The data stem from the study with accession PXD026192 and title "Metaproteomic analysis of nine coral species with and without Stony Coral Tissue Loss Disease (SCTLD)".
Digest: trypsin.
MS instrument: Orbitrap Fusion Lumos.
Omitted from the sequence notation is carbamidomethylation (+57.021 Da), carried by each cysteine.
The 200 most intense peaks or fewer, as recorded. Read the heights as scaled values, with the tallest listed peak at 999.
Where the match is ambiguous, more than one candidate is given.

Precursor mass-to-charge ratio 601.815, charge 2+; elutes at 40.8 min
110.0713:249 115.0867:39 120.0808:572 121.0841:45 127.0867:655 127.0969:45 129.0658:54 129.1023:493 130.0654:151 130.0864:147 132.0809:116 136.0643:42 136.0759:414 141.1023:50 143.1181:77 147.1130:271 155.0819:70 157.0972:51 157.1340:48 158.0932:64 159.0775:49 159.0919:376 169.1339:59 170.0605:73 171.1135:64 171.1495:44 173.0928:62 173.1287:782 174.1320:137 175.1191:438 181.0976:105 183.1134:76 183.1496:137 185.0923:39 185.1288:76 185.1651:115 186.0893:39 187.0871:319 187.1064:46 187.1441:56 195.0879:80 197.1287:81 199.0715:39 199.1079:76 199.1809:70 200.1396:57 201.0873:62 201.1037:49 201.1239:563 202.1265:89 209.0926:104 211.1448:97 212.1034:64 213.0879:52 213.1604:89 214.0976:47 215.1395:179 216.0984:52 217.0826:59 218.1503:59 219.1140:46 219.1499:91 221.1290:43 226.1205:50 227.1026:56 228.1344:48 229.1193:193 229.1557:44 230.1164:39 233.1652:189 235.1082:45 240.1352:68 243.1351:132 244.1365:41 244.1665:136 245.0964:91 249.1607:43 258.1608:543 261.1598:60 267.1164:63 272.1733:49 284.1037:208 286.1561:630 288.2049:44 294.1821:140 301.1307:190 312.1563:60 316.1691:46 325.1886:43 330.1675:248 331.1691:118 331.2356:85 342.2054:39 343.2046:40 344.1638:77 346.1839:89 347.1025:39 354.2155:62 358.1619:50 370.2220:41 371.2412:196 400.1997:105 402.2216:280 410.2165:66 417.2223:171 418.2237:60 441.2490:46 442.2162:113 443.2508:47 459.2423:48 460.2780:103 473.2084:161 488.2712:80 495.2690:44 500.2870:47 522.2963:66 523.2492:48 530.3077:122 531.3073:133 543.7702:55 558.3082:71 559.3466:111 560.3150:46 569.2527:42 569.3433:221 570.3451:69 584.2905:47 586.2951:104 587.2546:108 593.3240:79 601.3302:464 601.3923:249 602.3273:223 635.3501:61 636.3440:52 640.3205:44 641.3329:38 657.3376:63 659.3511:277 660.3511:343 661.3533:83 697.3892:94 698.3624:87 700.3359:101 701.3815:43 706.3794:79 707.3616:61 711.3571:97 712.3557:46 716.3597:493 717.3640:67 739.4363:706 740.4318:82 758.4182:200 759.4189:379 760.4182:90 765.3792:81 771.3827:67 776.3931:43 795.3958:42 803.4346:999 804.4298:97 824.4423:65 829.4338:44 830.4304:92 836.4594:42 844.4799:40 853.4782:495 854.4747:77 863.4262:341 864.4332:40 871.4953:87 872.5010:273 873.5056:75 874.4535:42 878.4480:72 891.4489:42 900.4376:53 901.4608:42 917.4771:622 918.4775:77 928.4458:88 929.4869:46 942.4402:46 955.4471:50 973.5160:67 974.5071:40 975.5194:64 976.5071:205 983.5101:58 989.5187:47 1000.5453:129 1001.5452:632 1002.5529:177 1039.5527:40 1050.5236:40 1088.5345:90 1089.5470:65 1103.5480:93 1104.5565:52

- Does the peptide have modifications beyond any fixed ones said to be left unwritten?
  Yes. Reportable: oxidation on M5.

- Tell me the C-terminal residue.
  K (lysine).

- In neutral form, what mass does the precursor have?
  1201.615 Da, the result of (m/z minus 1.00728) times 2.

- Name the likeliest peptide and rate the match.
  VWNPM[Oxidation]VELAK
Conf.: 99%

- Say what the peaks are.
  803.43 [y7], 739.44 [y7-64], 286.16 [b2], 917.48 [y8], 201.12 [y2-17], 258.16 [a2], 853.48 [y8-64], 129.10 [y1-18], 159.09 [imm(W)], 402.22 [y7^2+], 147.11 [y1], 473.21 [internal-PM[Oxidation]VE], 130.09 [y1-17], 559.35 [y5], 400.20 [b3], 586.30 [internal-PM[Oxidation]VEL], 460.28 [y4], 1103.55 [y9], 202.13 [y2-17 M+1], 331.24 [y3], 706.38 [y6], 854.47 [y8-64 M+1], 918.48 [y8 M+1], 344.16 [internal-PM[Oxidation]V], 218.15 [y2], 200.14 [y2-18], 543.77 [y9-17^2+], 1104.56 [y9 M+1], 459.24 [y8^2+], 443.25 [y4-17], 370.22 [y7-64^2+], 342.21 [internal-VEL]

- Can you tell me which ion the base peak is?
  Assignment for m/z 803.4346: y7, i.e. the last 7 residues (PMVELAK), charge 1+.

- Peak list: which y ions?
  y1, y2, y3, y4, y5, y6, y7, y8 and y9.